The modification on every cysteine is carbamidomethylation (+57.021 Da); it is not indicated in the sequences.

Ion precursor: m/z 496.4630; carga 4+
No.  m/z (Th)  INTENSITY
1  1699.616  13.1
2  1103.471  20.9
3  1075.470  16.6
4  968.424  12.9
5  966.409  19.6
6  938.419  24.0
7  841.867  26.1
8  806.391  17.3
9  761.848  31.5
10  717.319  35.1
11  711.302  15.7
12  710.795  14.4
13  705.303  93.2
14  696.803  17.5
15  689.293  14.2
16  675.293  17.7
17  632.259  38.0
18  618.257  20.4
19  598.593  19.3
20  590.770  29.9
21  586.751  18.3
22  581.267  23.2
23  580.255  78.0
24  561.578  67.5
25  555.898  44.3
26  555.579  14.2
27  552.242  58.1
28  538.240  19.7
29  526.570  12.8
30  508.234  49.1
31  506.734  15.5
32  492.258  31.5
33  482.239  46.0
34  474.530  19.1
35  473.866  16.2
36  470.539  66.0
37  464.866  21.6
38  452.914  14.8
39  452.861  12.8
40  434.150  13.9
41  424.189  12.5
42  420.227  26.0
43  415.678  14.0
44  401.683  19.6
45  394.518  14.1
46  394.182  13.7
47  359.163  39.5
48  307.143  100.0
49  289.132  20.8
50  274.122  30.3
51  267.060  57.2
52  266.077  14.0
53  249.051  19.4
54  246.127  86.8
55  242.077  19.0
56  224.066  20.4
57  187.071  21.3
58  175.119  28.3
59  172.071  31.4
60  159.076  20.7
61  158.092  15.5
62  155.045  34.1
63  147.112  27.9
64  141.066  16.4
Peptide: NGECINDRGSYHCICK 99%
Mods: only the fixed ones
Formula: C78H123N27O28S3
Precursor mass error: +1.8 ppm
Share of listed intensity explained: 52%
Observed mass: 1981.823 Da
Assignments: 147.11 is y1 | 155.05 is b2-NH3 | 159.08 is GE-CO internal | 172.07 is b2 | 187.07 is GE internal | 246.13 is CI-CO internal | 274.12 is CI internal | 289.13 is y2-H2O | 307.14 is y2 | 359.16 is y5²⁺ | 394.18 is y9³⁺ | 394.52 is y9³⁺ 13C | 420.23 is y3 | 434.15 is CIC internal | 470.54 is y11³⁺ | 508.23 is y12³⁺ | 561.58 is y13³⁺ | 580.26 is y4 | 590.77 is y9²⁺ | 705.30 is y11²⁺ | 717.32 is y5 | 761.85 is y12²⁺ | 841.87 is y13²⁺

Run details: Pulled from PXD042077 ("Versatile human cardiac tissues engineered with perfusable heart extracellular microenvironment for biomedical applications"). The sample was sourced from Sus scrofa domesticus. Conditions of this sample: material: decellularized heart extracellular matrix hydrogel. The protein sample was treated with trypsin for digestion. The peptide ions were fragmented by HCD; the mass spectrometer was Q Exactive HF.